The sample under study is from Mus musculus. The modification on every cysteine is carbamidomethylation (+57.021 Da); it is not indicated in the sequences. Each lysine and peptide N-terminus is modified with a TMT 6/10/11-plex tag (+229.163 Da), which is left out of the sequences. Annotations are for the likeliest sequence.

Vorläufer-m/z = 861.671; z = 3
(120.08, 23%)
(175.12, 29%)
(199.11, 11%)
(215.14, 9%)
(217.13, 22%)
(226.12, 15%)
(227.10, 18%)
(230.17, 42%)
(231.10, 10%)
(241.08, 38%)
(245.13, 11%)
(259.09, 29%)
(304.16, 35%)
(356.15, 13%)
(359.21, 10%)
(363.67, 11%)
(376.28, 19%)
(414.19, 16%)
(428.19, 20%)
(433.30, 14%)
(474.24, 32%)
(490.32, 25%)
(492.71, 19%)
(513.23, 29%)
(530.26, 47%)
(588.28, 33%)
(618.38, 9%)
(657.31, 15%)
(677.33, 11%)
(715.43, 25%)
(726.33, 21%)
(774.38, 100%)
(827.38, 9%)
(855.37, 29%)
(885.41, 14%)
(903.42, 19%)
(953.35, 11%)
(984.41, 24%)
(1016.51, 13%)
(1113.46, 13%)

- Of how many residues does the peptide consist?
  The peptide has 18 residues.

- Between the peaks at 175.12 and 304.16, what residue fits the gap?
  The spacing comes out at 129.04. That corresponds to glutamate (E), residue mass 129.04.

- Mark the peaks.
  774.38 (y6); 530.26 (y4); 230.17 (whole tag); 241.08 (internal-EE-H2O); 304.16 (y2); 588.28 (b3); 474.24 (b2); 175.12 (y1); 259.09 (internal-EE); 513.23 (y4-NH3); 120.08 (imm(F)); 217.13 (internal-PF-CO); 903.42 (y7); 227.10 (internal-EP); 657.31 (b4-H3PO4); 885.41 (y7-H2O); 356.15 (internal-PEE); 1016.51 (y8); 677.33 (y5); 953.35 (b6-H3PO4); 199.11 (internal-EP-CO); 245.13 (internal-PF); 359.21 (b1); 231.10 (internal-EE-CO)

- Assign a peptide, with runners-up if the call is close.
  {"EDNS(+79.97)S(+79.97)EEEEEIEPFPEER": "99%"}

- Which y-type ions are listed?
  y1, y2, y4, y5, y6, y7 and y8.

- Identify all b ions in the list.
  b1, b2 and b3.

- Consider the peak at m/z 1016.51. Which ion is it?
  The signal at m/z 1016.51 is annotated y8: the last 8 residues (IEPFPEER), charge 1+.